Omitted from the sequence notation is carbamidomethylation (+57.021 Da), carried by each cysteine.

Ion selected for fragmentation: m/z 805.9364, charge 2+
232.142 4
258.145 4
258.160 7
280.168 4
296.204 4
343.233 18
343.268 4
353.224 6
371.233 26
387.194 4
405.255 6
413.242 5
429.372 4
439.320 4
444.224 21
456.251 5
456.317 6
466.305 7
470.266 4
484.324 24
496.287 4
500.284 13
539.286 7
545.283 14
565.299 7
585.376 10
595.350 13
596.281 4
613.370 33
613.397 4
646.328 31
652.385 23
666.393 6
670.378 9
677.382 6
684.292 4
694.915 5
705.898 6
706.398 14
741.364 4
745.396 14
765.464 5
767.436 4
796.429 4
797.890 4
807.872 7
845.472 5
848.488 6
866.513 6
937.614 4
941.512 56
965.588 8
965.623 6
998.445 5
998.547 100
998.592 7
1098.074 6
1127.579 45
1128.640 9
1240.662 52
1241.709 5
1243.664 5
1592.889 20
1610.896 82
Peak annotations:
m/z 232.142: y2
m/z 258.145: b3
m/z 353.224: b4-H2O
m/z 371.233: b4
m/z 413.242: int GILE
m/z 444.224: y4
m/z 466.305: b5-H2O
m/z 484.324: b5
m/z 595.350: b6-H2O
m/z 613.370: b6
m/z 646.328: y6
m/z 670.378: b7
m/z 677.382: y13^2
m/z 705.898: y14^2
m/z 745.396: y7
m/z 767.436: b8
m/z 848.488: b9-H2O
m/z 866.513: b9
m/z 941.512: y9
m/z 965.588: b10
m/z 998.547: y10
m/z 1127.579: y11
m/z 1240.662: y12
m/z 1610.896: parent
Best hit: TVGILEGPVVTTPDGR [very strong, 99%]
Mods: none
Formula: C70H119N19O24
Precursor mass error: -5.8 ppm
Intensity explained: 67%
Bond coverage: 11 of 15
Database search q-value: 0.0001
Protein match: Probable E3 ubiquitin-protein ligase ARI5 (ARI5, Q8L829)
Position in protein: 113-128
Taxon: Arabidopsis thaliana
Precursor neutral mass: 1609.858 Da
Order taken from the database: T1-V2, P13-D14, G15-R16

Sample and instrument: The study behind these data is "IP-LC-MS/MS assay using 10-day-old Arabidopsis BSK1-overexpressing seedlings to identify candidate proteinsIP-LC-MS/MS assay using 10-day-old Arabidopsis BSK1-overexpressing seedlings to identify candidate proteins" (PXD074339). Taxon: Arabidopsis thaliana. The sample: material: seedlings; time: 10 days; extract: anti-GFP immunoprecipitation. The proteins had been digested by trypsin. These are CID spectra acquired on timsTOF Pro.